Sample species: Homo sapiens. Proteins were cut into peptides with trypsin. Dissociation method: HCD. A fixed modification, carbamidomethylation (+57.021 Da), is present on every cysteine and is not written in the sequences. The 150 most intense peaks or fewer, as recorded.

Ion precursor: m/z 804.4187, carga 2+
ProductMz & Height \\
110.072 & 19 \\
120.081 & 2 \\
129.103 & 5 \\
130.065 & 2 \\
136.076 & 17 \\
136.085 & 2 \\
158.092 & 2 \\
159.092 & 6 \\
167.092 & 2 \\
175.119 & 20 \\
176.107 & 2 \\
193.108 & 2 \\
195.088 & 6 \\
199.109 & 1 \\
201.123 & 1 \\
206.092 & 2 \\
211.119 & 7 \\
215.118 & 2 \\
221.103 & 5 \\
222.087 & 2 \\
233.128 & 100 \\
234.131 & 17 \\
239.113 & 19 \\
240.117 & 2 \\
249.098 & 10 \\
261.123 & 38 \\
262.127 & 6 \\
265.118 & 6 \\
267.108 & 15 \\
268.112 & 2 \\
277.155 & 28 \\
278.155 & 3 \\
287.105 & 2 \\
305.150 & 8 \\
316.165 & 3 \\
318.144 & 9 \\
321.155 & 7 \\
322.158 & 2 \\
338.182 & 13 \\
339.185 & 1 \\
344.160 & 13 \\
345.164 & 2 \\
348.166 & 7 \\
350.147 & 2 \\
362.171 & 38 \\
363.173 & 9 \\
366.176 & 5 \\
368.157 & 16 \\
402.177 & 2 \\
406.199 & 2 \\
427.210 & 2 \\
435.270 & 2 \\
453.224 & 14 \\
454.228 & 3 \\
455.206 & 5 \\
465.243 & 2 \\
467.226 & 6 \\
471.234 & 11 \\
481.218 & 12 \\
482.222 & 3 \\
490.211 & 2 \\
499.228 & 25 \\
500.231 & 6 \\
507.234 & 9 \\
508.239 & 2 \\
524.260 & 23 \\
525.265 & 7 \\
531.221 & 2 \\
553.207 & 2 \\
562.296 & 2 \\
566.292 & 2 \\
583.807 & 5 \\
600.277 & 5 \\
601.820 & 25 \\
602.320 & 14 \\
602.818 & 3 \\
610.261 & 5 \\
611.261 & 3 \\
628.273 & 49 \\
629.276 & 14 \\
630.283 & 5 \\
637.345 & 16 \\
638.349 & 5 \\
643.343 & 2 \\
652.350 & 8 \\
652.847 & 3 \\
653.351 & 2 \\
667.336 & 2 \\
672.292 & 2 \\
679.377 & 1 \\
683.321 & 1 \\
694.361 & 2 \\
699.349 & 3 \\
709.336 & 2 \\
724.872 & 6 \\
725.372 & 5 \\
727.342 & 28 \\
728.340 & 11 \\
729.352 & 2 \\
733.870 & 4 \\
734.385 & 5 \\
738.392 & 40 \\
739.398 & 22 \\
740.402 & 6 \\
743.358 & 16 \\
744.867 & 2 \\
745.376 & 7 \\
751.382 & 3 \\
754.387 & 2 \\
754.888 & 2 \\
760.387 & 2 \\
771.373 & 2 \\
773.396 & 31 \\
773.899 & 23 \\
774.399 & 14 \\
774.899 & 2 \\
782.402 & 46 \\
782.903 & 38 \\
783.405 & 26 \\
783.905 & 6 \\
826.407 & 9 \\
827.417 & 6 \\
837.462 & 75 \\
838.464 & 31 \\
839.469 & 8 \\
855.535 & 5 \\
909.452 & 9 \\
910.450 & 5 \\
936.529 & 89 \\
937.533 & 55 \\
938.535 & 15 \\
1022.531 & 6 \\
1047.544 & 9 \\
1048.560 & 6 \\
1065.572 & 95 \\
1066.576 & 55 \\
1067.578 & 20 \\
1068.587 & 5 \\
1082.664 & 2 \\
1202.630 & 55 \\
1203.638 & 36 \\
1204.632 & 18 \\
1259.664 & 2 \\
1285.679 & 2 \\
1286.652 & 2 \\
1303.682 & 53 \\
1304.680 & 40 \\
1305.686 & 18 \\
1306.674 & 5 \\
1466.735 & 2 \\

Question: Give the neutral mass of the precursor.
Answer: Take the m/z, subtract 1.00728, multiply what remains by 2, and you get 1606.823 Da.

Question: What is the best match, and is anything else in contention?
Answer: {"[+42.0106]-VYTHEVVTLWYR": "very likely"}

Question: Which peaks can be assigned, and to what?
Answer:
| m/z | ion |
|---|---|
| 110.072 | immonium H |
| 136.076 | immonium Y |
| 158.092 | y1-NH3 |
| 159.092 | immonium W |
| 175.119 | y1 |
| 201.123 | internal VT |
| 211.119 | internal TH-CO |
| 221.103 | internal TH-H2O |
| 239.113 | internal TH |
| 240.117 | internal TH M+1 |
| 249.098 | internal HE-H2O |
| 265.118 | internal YT |
| 267.108 | internal HE |
| 268.112 | internal HE M+1 |
| 277.155 | a2 |
| 278.155 | a2 M+1 |
| 305.150 | b2 |
| 321.155 | y2-NH3 |
| 322.158 | y2-NH3 M+1 |
| 338.182 | y2 |
| 339.185 | y2 M+1 |
| 348.166 | internal HEV-H2O |
| 350.147 | internal WY |
| 366.176 | internal HEV |
| 368.157 | internal THE |
| 402.177 | internal YTH |
| 406.199 | b3 |
| 465.243 | internal HEVV |
| 467.226 | internal THEV |
| 507.234 | y3-NH3 |
| 508.239 | y3-NH3 M+1 |
| 524.260 | y3 |
| 525.265 | y3 M+1 |
| 531.221 | internal YTHE |
| 601.820 | y9²⁺ |
| 602.320 | y9²⁺ M+1 |
| 602.818 | y9²⁺ M+2 |
| 637.345 | y4 |
| 638.349 | y4 M+1 |
| 643.343 | y10-H2O²⁺ |
| 652.350 | y10²⁺ |
| 652.847 | y10²⁺ M+1 |
| 653.351 | y10²⁺ M+2 |
| 672.292 | b5 |
| 724.872 | y11-H2O²⁺ |
| 725.372 | y11-H2O²⁺ M+1 |
| 733.870 | y11²⁺ |
| 738.392 | y5 |
| 739.398 | y5 M+1 |
| 740.402 | y5 M+2 |
| 771.373 | b6 |
| 837.462 | y6 |
| 838.464 | y6 M+1 |
| 839.469 | y6 M+2 |
| 936.529 | y7 |
| 937.533 | y7 M+1 |
| 938.535 | y7 M+2 |
| 1048.560 | y8-NH3 |
| 1065.572 | y8 |
| 1066.576 | y8 M+1 |
| 1067.578 | y8 M+2 |
| 1068.587 | y8 M+3 |
| 1202.630 | y9 |
| 1203.638 | y9 M+1 |
| 1204.632 | y9 M+2 |
| 1285.679 | y10-H2O |
| 1286.652 | y10-NH3 |
| 1303.682 | y10 |
| 1304.680 | y10 M+1 |
| 1305.686 | y10 M+2 |
| 1466.735 | y11 |